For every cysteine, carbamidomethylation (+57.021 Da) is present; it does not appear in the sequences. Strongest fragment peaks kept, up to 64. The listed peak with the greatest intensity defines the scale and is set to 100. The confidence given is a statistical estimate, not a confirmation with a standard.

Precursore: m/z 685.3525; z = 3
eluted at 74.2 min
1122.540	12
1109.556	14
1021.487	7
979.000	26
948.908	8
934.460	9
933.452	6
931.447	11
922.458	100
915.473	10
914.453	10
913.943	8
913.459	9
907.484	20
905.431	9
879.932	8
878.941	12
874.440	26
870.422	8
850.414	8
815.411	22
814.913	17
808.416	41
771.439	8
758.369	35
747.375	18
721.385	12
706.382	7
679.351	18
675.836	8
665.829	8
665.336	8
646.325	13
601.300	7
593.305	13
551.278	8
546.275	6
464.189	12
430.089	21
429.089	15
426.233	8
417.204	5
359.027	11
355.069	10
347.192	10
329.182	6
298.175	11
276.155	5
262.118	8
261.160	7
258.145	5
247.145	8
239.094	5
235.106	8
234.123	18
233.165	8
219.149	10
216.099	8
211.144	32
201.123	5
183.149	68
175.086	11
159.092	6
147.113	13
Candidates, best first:
1. PLSQLWQNRPPNFEAEK [confident]
Monoisotopic mass: 2053.0381 Da
Precursor error: -1.2 ppm
Share of listed intensity explained: 54%
Protein's organism: Homo sapiens
Precursor neutral mass: 2053.036 Da
Residues the ladder does not order: N8-R9, P10-E14
Peaks accounted for:
922.458,y15^2+
183.149,a2
758.369,y12^2+
211.144,b2
979.000,y16^2+
815.411,y13^2+ 13C
234.123,internal NF-28
679.351,p-18^3+
814.913,y13^2+
147.113,y1
878.941,y14^2+
298.175,b3
931.447,y8
914.453,y15-17^2+ 13C
347.192,y3
216.099,internal SQ
665.336,y11^2+
913.943,y15-17^2+
870.422,y14-17^2+
426.233,b4
262.118,internal NF
601.300,y10^2+
159.092,imm(W)
329.182,y3-18
258.145,y2-18
201.123,internal LS
276.155,y2

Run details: This one is from Homo sapiens. The sample: strain: U2OS; treatment: hydroxyurea; time: 24 h; extract: His10-SUMO-2 conjugate purification (denaturing). Enzymatic digestion was performed using trypsin. Fragmentation technique: HCD.